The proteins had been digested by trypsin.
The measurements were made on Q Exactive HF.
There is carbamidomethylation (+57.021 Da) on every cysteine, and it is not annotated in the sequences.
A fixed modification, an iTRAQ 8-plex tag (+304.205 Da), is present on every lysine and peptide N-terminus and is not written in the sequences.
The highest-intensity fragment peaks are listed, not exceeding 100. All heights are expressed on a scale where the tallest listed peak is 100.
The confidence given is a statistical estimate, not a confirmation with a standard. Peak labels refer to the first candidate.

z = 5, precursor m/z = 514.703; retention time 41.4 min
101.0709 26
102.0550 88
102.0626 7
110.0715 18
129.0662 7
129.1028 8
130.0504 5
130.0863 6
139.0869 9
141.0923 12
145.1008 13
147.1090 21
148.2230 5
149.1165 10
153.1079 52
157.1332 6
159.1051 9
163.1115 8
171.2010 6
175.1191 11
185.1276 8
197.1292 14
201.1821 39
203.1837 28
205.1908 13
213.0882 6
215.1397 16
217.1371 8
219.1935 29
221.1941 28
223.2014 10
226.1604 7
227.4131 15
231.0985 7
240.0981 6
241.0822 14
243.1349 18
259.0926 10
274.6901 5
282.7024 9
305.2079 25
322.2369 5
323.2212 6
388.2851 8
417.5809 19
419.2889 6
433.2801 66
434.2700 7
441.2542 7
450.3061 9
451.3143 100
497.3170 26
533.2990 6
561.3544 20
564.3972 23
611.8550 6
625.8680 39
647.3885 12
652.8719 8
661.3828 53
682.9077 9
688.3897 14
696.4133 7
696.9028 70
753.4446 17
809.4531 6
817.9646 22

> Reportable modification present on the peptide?
No, none to report.

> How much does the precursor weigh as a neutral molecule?
From (m/z − 1.00728) × 5 we get 2568.479 Da.

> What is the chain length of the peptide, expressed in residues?
It contains 14 residues.

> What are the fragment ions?
451.3143 (y1), 226.1604 (y1^2), 564.3972 (y2), 282.7024 (y2^2), 433.2801 (b2^2), 497.3170 (b3^2), 625.8680 (b5^2), 661.3828 (b6^2), 696.9028 (b7^2), 753.4446 (b8^2), 817.9646 (b9^2), 652.8719 (b6-NH3^2), 688.3897 (b7-NH3^2), 809.4531 (b9-NH3^2), 101.0709 (imm Q), 102.0550 (imm E), 305.2079 (tag ion)

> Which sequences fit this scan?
{"QKQQEAALELEELK": "high"}

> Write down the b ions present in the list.
b2, b3, b5, b6, b7, b8 and b9.